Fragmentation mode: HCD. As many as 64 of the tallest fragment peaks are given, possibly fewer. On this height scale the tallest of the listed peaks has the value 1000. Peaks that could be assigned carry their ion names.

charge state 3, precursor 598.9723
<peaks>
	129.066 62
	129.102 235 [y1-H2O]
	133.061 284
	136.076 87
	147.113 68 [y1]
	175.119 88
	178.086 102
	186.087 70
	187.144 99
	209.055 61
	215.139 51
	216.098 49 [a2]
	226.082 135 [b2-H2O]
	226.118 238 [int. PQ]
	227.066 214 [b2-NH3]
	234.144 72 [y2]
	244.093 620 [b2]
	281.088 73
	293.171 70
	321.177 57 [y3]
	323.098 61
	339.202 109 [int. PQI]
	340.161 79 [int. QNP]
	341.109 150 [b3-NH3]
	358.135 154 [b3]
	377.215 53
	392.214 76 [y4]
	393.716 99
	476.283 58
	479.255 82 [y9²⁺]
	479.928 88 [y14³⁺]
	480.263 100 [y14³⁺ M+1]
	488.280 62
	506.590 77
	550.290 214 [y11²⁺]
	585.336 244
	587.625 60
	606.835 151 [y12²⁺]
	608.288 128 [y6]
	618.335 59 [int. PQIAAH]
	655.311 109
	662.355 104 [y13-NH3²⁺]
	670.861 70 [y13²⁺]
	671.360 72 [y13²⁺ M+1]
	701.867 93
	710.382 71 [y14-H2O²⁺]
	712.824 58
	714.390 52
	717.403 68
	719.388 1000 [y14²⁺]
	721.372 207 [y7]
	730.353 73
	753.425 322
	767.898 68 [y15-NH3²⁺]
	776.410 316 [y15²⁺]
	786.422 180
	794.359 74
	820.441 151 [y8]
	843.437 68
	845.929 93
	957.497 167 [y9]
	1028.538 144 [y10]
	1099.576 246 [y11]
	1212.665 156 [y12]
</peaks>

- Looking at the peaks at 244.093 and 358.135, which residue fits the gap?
  The interval measures 114.042 and matches asparagine (N), residue mass 114.043.

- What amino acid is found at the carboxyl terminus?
  Lysine (K).

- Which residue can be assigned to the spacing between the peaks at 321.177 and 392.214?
  The observed gap, 71.037, agrees with the residue mass of alanine (A), 71.037.

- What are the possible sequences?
  DQNPQIAAHVISEASSK
Assignment confidence: very high
Lower-ranked matches: none found